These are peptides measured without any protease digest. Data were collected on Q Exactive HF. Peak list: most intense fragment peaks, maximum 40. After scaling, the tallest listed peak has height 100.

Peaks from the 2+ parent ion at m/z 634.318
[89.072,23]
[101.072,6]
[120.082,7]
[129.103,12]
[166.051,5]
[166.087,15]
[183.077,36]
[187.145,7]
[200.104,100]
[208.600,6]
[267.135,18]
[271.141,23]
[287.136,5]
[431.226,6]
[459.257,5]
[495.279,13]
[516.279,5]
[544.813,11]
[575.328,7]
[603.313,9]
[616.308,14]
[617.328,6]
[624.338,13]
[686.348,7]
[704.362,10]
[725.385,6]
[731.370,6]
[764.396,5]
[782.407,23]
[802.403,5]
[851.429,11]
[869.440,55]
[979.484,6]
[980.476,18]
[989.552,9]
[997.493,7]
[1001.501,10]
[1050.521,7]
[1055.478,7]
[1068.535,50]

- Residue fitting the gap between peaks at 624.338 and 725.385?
  Delta = 101.047; match: threonine (T) (residue mass 101.048).

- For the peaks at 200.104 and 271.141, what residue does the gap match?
  gap=71.037; residue=alanine (A); residue mass=71.037

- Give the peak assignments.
  y1	166.087
y2	267.135
y6	624.338
y7	725.385
y8	782.407
y9	869.440
y10	997.493
y11	1068.535
b2	200.104
b3	271.141
b11	1001.501
y8-H2O	764.396
y9-H2O	851.429
y10-H2O	979.484
y10-NH3	980.476
y11-H2O	1050.521
b2-NH3	183.077
internal AQS	287.136
immonium Q	101.072
immonium F	120.082

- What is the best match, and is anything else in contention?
  #1 AQAQSGTGKTATF (firm, 99%)